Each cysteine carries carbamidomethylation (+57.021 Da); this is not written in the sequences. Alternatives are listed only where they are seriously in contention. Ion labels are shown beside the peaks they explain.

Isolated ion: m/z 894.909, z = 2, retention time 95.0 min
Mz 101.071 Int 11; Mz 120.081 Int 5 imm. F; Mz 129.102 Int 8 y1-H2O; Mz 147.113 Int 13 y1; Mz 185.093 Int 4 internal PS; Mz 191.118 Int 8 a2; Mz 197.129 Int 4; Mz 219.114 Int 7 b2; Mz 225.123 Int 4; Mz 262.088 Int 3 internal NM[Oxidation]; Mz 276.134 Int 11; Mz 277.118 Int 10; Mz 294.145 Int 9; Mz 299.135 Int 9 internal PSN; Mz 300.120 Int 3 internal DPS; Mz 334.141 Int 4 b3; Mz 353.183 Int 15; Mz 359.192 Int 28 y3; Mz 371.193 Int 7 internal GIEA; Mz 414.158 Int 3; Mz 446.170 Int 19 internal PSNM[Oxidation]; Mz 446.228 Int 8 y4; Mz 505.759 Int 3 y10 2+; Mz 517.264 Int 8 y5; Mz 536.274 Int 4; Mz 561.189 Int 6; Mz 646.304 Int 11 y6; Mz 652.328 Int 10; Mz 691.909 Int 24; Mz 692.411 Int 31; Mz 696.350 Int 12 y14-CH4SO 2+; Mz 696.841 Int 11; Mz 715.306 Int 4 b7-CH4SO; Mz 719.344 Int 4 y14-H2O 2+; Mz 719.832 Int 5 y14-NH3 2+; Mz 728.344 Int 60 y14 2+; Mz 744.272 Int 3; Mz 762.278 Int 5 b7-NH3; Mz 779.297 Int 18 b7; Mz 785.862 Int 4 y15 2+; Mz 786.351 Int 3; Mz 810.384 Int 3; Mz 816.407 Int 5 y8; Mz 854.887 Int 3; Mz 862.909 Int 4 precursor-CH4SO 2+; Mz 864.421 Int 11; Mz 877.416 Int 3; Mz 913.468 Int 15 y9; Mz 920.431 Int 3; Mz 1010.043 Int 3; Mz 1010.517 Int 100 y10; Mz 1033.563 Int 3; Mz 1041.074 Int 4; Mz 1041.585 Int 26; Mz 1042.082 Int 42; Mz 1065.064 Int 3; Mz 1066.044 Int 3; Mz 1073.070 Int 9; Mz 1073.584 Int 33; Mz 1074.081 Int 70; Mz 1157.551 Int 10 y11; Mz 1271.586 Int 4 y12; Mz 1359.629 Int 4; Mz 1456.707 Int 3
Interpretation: AFDPSNM[Oxidation]PPGIEASPDK (very strong)
Share of listed intensity explained: 51% | Residues the ladder does not order: A1-F2, P4-S5, G10-I11, P15-D16

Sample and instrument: Source organism: Homo sapiens. For these spectra the fragmentation method was HCD.